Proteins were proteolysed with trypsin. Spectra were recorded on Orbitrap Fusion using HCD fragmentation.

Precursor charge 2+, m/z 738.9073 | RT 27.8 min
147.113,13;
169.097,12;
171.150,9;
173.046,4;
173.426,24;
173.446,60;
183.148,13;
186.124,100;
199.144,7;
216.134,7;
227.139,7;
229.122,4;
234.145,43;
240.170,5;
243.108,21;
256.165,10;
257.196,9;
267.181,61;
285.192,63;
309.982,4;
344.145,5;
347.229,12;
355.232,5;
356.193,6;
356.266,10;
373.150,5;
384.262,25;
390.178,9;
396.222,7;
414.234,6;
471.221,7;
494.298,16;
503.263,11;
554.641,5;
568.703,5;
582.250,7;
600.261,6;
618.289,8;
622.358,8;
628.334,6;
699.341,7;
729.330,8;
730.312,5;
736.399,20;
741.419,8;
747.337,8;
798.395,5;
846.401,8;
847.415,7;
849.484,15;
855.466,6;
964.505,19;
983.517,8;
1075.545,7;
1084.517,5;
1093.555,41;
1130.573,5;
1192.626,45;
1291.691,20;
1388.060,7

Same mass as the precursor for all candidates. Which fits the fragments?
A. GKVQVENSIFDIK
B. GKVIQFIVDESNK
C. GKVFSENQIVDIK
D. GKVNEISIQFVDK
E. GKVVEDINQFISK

Result: E, GKVVEDINQFISK.

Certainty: 99%
Assignments: y1+ at 147.113 | y2+ at 234.145 | y3+ at 347.229 | y4+ at 494.298 | y5+ at 622.358 | y6+ at 736.399 | y7+ at 849.484 | y8+ at 964.505 | y9+ at 1093.555 | y10+ at 1192.626 | y11+ at 1291.691 | b2+ at 186.124 | b3+ at 285.192 | b4+ at 384.262 | b6+ at 628.334 | b7+ at 741.419 | b8+ at 855.466 | b9+ at 983.517 | y2-H2O+ at 216.134 | y9-H2O+ at 1075.545 | b2-NH3+ at 169.097 | b3-H2O+ at 267.181 | a3+ at 257.196 | a4+ at 356.266 | internal-VV-CO at 171.150 | internal-VV at 199.144 | internal-NQ at 243.108 | internal-VED at 344.145 | internal-INQ at 356.193 | internal-NQF at 390.178 | internal-DINQ at 471.221 | internal-INQF at 503.263